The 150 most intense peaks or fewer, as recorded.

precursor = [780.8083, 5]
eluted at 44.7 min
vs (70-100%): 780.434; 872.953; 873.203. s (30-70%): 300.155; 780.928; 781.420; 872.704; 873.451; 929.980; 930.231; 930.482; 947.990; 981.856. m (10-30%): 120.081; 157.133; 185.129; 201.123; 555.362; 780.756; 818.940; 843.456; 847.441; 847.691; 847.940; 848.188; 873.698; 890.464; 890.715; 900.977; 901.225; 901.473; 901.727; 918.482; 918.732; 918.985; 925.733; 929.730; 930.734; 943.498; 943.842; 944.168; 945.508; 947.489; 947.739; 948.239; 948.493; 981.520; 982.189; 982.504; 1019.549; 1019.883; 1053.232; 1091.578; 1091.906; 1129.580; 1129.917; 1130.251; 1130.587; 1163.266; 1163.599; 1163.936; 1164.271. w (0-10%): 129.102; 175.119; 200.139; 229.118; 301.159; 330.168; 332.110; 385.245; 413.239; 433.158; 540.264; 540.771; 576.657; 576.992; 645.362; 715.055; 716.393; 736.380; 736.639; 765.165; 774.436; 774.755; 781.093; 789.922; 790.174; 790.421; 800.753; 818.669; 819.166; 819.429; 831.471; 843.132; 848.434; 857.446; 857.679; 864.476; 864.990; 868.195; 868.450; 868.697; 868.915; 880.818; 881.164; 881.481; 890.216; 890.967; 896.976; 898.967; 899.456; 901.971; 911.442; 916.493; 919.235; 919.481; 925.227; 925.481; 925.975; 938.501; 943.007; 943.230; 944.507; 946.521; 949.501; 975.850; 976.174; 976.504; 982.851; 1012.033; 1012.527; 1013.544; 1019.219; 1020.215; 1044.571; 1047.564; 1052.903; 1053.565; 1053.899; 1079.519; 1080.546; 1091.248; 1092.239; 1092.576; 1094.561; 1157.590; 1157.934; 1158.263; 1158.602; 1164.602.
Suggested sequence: IADITDDTLNGMIKQEWLDSFRERALTPDAPVLR (probable)
Modifications: none
Elemental formula: C171H275N47O55S
Theoretical neutral mass: 3898.9887 Da
Error: +4.2 ppm
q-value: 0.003
Taxon: Akkermansia muciniphila
Neutral mass: 3899.005 Da
Residues the ladder does not order: I1-A2, G11-M12, K14-D19, S20-D29, A30-L33
Fragment matches: 300.155 is b3; 981.856 is y25+++ M+1; 157.133 is a2; 1163.599 is y30+++ M+1; 1163.936 is y30+++ M+2; 185.129 is b2; 982.189 is y25+++ M+2; 981.520 is y25+++; 1129.917 is y29+++ M+1; 1130.251 is y29+++ M+2; 1019.549 is y26+++ M+1; 1164.271 is y30+++ M+3; 943.498 is y24+++; 1163.266 is y30+++; 1053.232 is y27+++ M+1; 1130.587 is y29+++ M+3; 1091.578 is y28+++ M+1; 1129.580 is y29+++; 1019.883 is y26+++ M+2; 120.081 is immonium F; 555.362 is y5; 1091.906 is y28+++ M+2; 1019.219 is y26+++; 1053.565 is y27+++ M+2; 576.657 is y15+++; 385.245 is a4; 880.818 is y22+++; 576.992 is y15+++ M+1; 1091.248 is y28+++; 1020.215 is y26+++ M+3; 175.119 is y1; 1052.903 is y27+++; 1092.239 is y28+++ M+3; 301.159 is b3 M+1; 864.476 is y15++; 843.132 is y21+++; 1053.899 is y27+++ M+3; 413.239 is b4

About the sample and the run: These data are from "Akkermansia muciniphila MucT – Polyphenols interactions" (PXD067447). The sample was prepared from Akkermansia muciniphila ATCC BAA-835. Sample details: strain: MucT (ATCC BAA-835); material: cells; medium: basal medium; treatment: vehicle control; time: 12 h. The digesting enzyme was trypsin. Precursors were fragmented using HCD; instrument: Orbitrap Exploris 480.